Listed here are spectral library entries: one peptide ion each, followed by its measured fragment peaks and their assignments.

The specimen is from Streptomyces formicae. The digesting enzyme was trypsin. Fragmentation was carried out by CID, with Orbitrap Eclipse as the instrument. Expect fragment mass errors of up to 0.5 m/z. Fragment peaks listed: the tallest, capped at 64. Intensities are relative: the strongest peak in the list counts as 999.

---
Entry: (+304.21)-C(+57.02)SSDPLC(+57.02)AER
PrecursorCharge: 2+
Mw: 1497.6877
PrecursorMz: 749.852
peaks:
  371.10: 32
  375.06: 27  # y3
  419.18: 26
  437.26: 26  # a1
  465.25: 133  # b1
  535.40: 22
  552.04: 23
  571.28: 75
  588.19: 25
  589.31: 50
  598.30: 28
  599.38: 23
  637.76: 51
  639.31: 46  # b3
  645.75: 21
  654.31: 110
  663.31: 40
  676.32: 25
  682.22: 40
  685.30: 82
  690.31: 95
  696.90: 144
  697.36: 999
  697.89: 84
  704.34: 86
  719.29: 35
  719.98: 35
  724.06: 35
  727.26: 90  # y6-H2O
  728.33: 220  # y6-NH3
  729.06: 63
  729.63: 41
  732.36: 41
  733.16: 37
  736.30: 44  # b4-H2O
  738.82: 62
  740.85: 197  # p-H2O(2+)
  741.33: 38
  744.96: 46
  745.39: 443  # y6
  745.95: 38
  746.28: 45
  754.31: 227  # b4
  755.25: 51  # b4+i
  809.25: 34
  875.14: 27
  947.46: 35  # y8
  964.42: 47  # b6
  1034.48: 74  # y9
  1038.10: 22
  1124.43: 67  # b7
  1194.51: 25
  1251.72: 23
  1269.46: 48
  1324.56: 75  # b9
  1325.57: 24  # b9+i
  1338.52: 112
  1339.49: 68
  1340.44: 69
  1341.54: 184
  1342.60: 172
  1343.60: 202
  1344.55: 131
  1412.62: 43
Chance of being right: 0.99

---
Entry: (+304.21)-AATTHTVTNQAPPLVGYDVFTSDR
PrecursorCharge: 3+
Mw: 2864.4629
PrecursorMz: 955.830
peaks:
  435.26: 68
  444.40: 67  # b6(2+)
  484.75: 47
  535.28: 66
  544.22: 38
  601.35: 43  # b9(2+)
  602.04: 36
  609.85: 52
  610.33: 64
  625.33: 34  # y5
  649.40: 45  # b4
  651.87: 35
  656.35: 41
  656.94: 119
  665.32: 378  # b10(2+)
  665.92: 300
  691.86: 65
  692.33: 134
  692.92: 134
  700.85: 660  # b11(2+)
  701.38: 730
  701.95: 139
  724.39: 47  # y6
  733.36: 289
  733.86: 494  # y13(2+)
  734.44: 177
  749.41: 47  # b12(2+)
  786.56: 33  # b5
  854.46: 32  # b14(2+)
  854.94: 54
  903.97: 165  # b15(2+)
  904.48: 157
  904.92: 53
  905.26: 37
  921.26: 128
  929.25: 34
  930.03: 37
  938.33: 46
  944.32: 52
  986.54: 38  # b7
  1014.49: 34
  1059.45: 229  # y9
  1060.49: 164  # y9+i
  1061.40: 44
  1158.41: 38  # y10
  1159.53: 62  # y21(2+)
  1195.10: 44
  1201.54: 44
  1272.63: 34
  1329.62: 40  # b10
  1346.57: 39
  1347.21: 40
  1368.70: 79  # y12
  1369.68: 90
  1383.68: 37  # b11-NH3
  1400.76: 332  # b11
  1401.70: 280  # b11+i
  1402.72: 69
  1465.70: 744  # y13
  1466.69: 999
  1467.71: 291
  1536.72: 117  # y14
  1537.68: 148
  1538.69: 57
Chance of being right: 0.99

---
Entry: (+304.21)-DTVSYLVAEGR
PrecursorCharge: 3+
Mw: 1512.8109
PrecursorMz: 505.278
peaks:
  232.10: 165  # y2
  316.15: 58
  322.67: 57  # y6(2+)
  323.22: 70
  357.16: 50
  359.20: 57
  361.14: 335  # y3
  362.19: 94  # y3+i
  365.86: 199
  387.26: 68
  388.13: 55
  426.71: 387  # b5-H2O(2+)
  427.23: 235
  432.16: 922  # y4
  433.11: 310  # y4+i
  434.23: 104
  435.76: 137  # b5(2+)
  436.20: 103
  451.35: 254
  456.35: 116
  469.75: 216
  470.39: 425
  485.35: 115
  487.33: 122
  492.30: 999  # b6(2+)
  492.79: 890
  493.43: 177
  493.95: 142
  496.29: 371
  496.84: 333
  499.81: 144
  531.25: 840  # y5
  532.34: 421
  532.93: 49  # b7-H2O(2+)
  540.27: 50
  541.16: 49
  541.77: 824
  542.29: 871  # b7(2+)
  542.79: 246
  548.26: 72  # y10(2+)
  548.80: 51
  559.24: 58
  566.22: 54
  577.29: 313
  577.80: 566  # b8(2+)
  578.37: 75
  620.43: 102  # b3
  623.30: 89
  624.28: 59
  641.66: 91
  642.27: 279  # b9(2+)
  644.43: 142  # y6
  645.43: 154
  652.36: 134
  653.48: 102
  670.69: 69
  689.47: 58
  707.40: 56  # b4
  709.42: 61
  855.29: 55
  855.61: 78
  870.45: 196  # b5
  871.38: 204
  983.53: 59  # b6
Chance of being right: 0.99

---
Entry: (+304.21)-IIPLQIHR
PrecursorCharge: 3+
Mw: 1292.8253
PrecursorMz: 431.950
peaks:
  175.14: 49  # y1
  183.17: 29
  211.11: 27
  213.21: 18
  228.17: 17
  266.16: 18
  268.12: 41
  268.63: 51
  277.15: 39  # y4(2+)
  288.18: 15
  312.20: 122  # y2
  314.75: 324  # b3(2+)
  315.27: 41
  339.29: 137
  340.19: 27
  342.05: 31
  343.09: 36
  344.05: 77
  357.33: 32
  371.27: 42  # b4(2+)
  373.69: 81
  374.24: 41
  382.29: 666  # y6(2+)
  382.82: 188
  383.33: 38
  386.29: 27
  395.35: 53
  396.18: 35
  396.65: 27
  397.18: 36
  401.78: 84
  403.25: 19
  404.23: 45
  414.23: 255
  415.22: 57
  416.13: 23
  417.58: 30
  418.32: 293  # b1
  419.21: 42  # b1+i
  422.73: 83
  423.31: 83
  425.29: 296  # y3
  425.99: 42
  426.41: 32
  450.19: 16
  503.57: 19
  530.40: 44
  531.41: 999  # b2
  532.40: 150  # b2+i
  535.39: 21
  536.31: 29
  553.34: 442  # y4
  554.31: 98  # y4+i
  560.34: 67  # b7(2+)
  560.82: 31
  569.34: 43
  569.89: 23
  666.50: 88  # y5
  667.42: 24  # y5+i
  741.57: 105  # b4
  742.52: 26  # b4+i
  763.47: 136  # y6
  764.44: 44  # y6+i
  869.64: 28  # b5
Chance of being right: 0.99

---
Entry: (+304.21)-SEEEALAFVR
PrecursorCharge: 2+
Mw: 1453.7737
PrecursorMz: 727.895
peaks:
  392.24: 127  # b1
  404.24: 69  # y3-NH3
  421.12: 56  # y3
  425.80: 105
  460.23: 37
  482.27: 164
  492.29: 57  # y4
  517.66: 140
  521.28: 103  # b2
  548.23: 92
  548.58: 43
  586.21: 38
  605.25: 64  # y5
  605.68: 46
  650.31: 167  # b3
  667.29: 49
  676.41: 291  # y6
  677.36: 42  # y6+i
  692.40: 62
  696.40: 39
  701.42: 49
  705.73: 40
  706.83: 61
  710.26: 111
  716.54: 41
  718.84: 344  # p-H2O(2+)
  719.32: 109
  746.60: 54
  779.42: 297  # b4
  805.41: 125  # y7
  817.05: 42
  850.31: 285  # b5
  850.78: 41
  934.48: 185  # y8
  935.48: 66
  963.42: 235  # b6
  1034.46: 324  # b7
  1063.52: 180  # y9
  1064.44: 48  # y9+i
  1150.49: 85
  1151.52: 42
  1181.52: 228  # b8
  1222.58: 47
  1225.49: 135
  1225.84: 80
  1226.62: 39
  1277.61: 46
  1280.62: 314  # b9
  1281.67: 95  # b9+i
  1282.60: 56
  1293.68: 241
  1294.66: 746
  1295.61: 371
  1296.16: 48
  1296.66: 195
  1297.62: 999
  1298.61: 741
  1299.67: 859
  1300.65: 769
  1301.58: 122
  1323.61: 58
  1325.51: 43
  1326.59: 38
  1327.67: 43
Chance of being right: 0.99